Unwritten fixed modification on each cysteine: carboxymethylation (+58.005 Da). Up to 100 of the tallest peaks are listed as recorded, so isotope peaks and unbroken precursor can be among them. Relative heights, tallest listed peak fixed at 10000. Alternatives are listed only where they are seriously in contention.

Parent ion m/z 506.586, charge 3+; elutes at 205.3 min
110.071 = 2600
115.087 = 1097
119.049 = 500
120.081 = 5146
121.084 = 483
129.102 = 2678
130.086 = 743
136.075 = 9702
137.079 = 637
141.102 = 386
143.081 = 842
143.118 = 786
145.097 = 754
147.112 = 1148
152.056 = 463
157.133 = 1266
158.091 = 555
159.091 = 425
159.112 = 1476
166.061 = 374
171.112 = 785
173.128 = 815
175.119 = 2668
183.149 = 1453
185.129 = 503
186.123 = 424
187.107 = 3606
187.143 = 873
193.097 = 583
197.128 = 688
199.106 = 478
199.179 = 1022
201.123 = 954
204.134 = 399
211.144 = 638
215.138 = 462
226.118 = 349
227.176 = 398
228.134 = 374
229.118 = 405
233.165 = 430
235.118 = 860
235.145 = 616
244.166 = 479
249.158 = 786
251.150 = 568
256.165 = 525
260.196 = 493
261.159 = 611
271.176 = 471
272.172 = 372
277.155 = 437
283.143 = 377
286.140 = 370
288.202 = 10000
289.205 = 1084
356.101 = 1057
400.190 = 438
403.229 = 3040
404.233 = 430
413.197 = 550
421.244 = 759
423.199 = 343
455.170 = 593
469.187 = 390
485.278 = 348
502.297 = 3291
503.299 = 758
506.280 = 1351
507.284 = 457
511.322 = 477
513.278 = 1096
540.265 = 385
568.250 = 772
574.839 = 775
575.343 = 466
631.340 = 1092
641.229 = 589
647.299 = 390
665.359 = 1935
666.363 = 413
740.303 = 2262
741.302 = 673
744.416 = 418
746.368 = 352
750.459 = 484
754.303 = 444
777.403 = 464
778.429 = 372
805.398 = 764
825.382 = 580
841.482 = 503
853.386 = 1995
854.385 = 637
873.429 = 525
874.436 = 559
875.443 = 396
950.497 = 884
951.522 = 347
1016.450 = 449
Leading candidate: VGCHIGDLYVDLR
How sure: 99%
Modified residues: only the fixed ones
Chemical formula: C66H104N18O21S
Cleavages seen: 8 of 12
Residues the ladder does not order: V1-H4, G6-D7
Fragment assignments: 110.071: imm(H) | 129.102: a2 | 136.075: imm(Y) | 137.079: imm(Y) isotope | 143.118: int(IG-CO) | 158.091: y1-NH3 | 171.112: int(IG) | 175.119: y1 | 201.123: int(DL-CO) | 229.118: int(DL) | 249.158: int(LY-CO) | 251.150: int(HI) | 271.176: y2-NH3 | 277.155: int(LY) | 286.140: int(IGD) | 288.202: y2 | 289.205: y2 isotope | 356.101: int(GCH) | 403.229: y3 | 404.233: y3 isotope | 423.199: int(HIGD) | 455.170: b4 | 469.187: int(GCHI) | 502.297: y4 | 503.299: y4 isotope | 568.250: b5 | 665.359: y5 | 666.363: y5 isotope | 740.303: b7 | 741.302: b7 isotope | 853.386: b8 | 854.385: b8 isotope | 950.497: y8 | 1016.450: b9

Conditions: Species in the dataset: Callithrix jacchus and Mus musculus. Conditions of this sample: health: normal; time: adult; extract: postsynaptic density fraction. The protein sample was treated with trypsin for digestion. Instrument: Q Exactive HF-X, HCD.